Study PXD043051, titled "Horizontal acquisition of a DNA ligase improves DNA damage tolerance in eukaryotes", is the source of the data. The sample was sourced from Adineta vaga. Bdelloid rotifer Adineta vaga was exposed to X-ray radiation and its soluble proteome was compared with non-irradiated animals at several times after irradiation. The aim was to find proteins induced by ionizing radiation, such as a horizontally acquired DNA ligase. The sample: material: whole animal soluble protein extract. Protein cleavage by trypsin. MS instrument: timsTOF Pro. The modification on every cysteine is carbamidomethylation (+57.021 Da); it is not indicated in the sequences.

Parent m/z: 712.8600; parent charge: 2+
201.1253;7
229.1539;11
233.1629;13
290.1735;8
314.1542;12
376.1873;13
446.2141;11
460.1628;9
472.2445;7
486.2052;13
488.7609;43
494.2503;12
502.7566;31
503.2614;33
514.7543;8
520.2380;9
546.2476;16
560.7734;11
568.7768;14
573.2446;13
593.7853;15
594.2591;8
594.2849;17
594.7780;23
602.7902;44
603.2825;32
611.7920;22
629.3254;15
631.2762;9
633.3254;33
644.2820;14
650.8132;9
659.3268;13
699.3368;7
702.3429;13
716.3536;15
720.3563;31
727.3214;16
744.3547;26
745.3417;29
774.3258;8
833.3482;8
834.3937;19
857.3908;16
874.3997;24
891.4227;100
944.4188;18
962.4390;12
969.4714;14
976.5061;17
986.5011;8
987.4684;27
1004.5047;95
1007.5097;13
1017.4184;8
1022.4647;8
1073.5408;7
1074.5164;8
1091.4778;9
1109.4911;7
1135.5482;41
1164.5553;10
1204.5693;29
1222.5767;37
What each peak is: 290.17: y3 +SLA, 1164.56: y11, 376.19: b3 +LFD, 633.33: b5 +KE, 720.36: b6 +S, 834.39: b7 +N, 891.42: b8 +G, 446.21: b8(2+), 1004.50: b9 +L, 502.76: b9(2+), 1135.55: b10 +M, 1222.58: b11 +S, 611.79: b11(2+), 702.34: b6-H2O, 874.40: b8-NH3, 986.50: b9-H2O, 1204.57: b11-H2O, 602.79: b11-H2O(2+), 603.28: b11-NH3(2+), 659.33: b12-H2O(2+), 233.16: a2, 976.51: a9, 201.13: int(SL), 520.24: int(FDKE), 503.26: b9(2+) M+1
Rank 1: LFDKESNGLMSLA 0.99
Modified residues: none | Chemical formula: C62H101N15O21S | Calculated monoisotopic mass: 1423.7017 Da | Explained intensity: 56% | Bond coverage: 9 of 12 | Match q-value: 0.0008 | Termini: one end was not made by the enzyme